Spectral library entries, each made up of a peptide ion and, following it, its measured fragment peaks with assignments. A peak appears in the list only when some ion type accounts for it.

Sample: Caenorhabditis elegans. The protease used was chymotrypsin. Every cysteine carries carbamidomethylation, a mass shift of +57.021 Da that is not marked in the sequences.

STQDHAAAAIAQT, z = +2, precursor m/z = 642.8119
1037.503[10] <b11+>
966.465[24] <b10+>
948.456[2] <b10-H2O+>
938.472[7] <a10+>
853.381[100] <b9+>
835.372[11] <b9-H2O+>
825.386[12] <a9+>
782.344[46] <b8+>
764.334[6] <b8-H2O+>
754.350[5] <a8+>
711.307[30] <b7+>
693.297[3] <b7-H2O+>
683.312[4] <a7+>
640.270[28] <b6+>
622.259[3] <b6-H2O+>
612.275[7] <a6+>
569.233[13] <b5+>
551.221[2] <b5-H2O+>
541.238[8] <a5+>
395.168[2] <DHAA internal>
391.677[2] <b8++>
351.177[2] <HAAA internal>
313.187[2] <IAQ internal>
301.151[9] <y3-H2O+>
285.156[2] <AAAA internal>
248.124[8] <y2+>
244.093[3] <QD internal>
230.114[30] <y2-H2O+>
209.104[3] <HA internal>
200.103[18] <AQ internal>
185.129[4] <AI internal>
157.134[4] <AI-CO internal>
120.066[3] <y1+>
Probability: 99%

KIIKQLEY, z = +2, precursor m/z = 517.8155
853.550[17] <b7+>
825.557[22] <a7+>
793.444[40] <y6+>
724.508[16] <b6+>
696.512[19] <a6+>
680.361[42] <y5+>
611.424[24] <b5+>
593.414[25] <b5-H2O+>
534.256[18] <y4-H2O+>
499.288[46] <KQLE internal>
483.366[15] <b4+>
483.329[43] <IIKQ internal>
371.193[27] <QLE internal>
370.245[53] <IKQ internal>
355.271[48] <b3+>
337.260[15] <b3-H2O+>
327.276[16] <a3+>
293.114[80] <y2-H2O+>
242.187[52] <b2+>
224.176[16] <b2-H2O+>
214.192[17] <a2+>
182.081[100] <y1+>
136.076[50] <imm(Y)>
Probability: 99%

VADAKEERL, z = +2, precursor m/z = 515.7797
931.486[100] <y8+>
860.448[98] <y7+>
843.429[15] <y7-NH3+>
745.421[96] <y6+>
674.383[45] <y5+>
546.289[74] <y4+>
417.247[32] <y3+>
337.695[23] <y5++>
329.182[19] <y5-NH3++>
286.140[41] <b3+>
171.113[32] <b2+>
143.118[55] <a2+>
102.055[19] <imm(E)>
Probability: 99%

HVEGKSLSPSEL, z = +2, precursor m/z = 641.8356
1151.569[10] <b11+>
1145.605[6] <y11+>
1046.533[18] <y10+>
1028.525[6] <y10-H2O+>
1004.515[7] <b10-H2O+>
838.442[29] <b8+>
820.430[18] <b8-H2O+>
751.408[10] <b7+>
733.396[5] <b7-H2O+>
723.414[6] <a7+>
638.326[6] <b6+>
551.293[11] <b5+>
511.766[5] <b10++>
445.230[41] <y4+>
427.220[6] <y4-H2O+>
423.200[5] <b4+>
402.199[5] <EGKS internal>
366.177[16] <b3+>
348.168[25] <b3-H2O+>
330.166[6] <y3-H2O+>
315.166[6] <EGK internal>
314.135[22] <PSE internal>
296.124[19] <PSE-H2O internal>
272.124[6] <SPS internal>
254.113[6] <SPS-H2O internal>
243.134[30] <y2-H2O+>
237.135[69] <b2+>
217.082[15] <SE internal>
209.140[100] <a2+>
201.124[8] <SL internal>
186.124[6] <GK internal>
185.092[22] <SP internal>
173.128[4] <SL-CO internal>
167.082[7] <SP-H2O internal>
157.097[11] <SP-CO internal>
Probability: 99%

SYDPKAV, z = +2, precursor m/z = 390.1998
414.272[22] <y4+>
412.220[6] <DPKA internal>
396.261[1] <y4-H2O+>
341.183[5] <DPK internal>
317.219[10] <y3+>
297.193[15] <PKA internal>
279.098[3] <YD internal>
251.103[6] <b2+>
233.092[2] <b2-H2O+>
226.155[34] <PK internal>
223.108[100] <a2+>
213.087[4] <DP internal>
200.140[2] <KA internal>
189.124[1] <y2+>
185.092[4] <DP-CO internal>
136.076[20] <imm(Y)>
118.086[1] <y1+>
Probability: 99%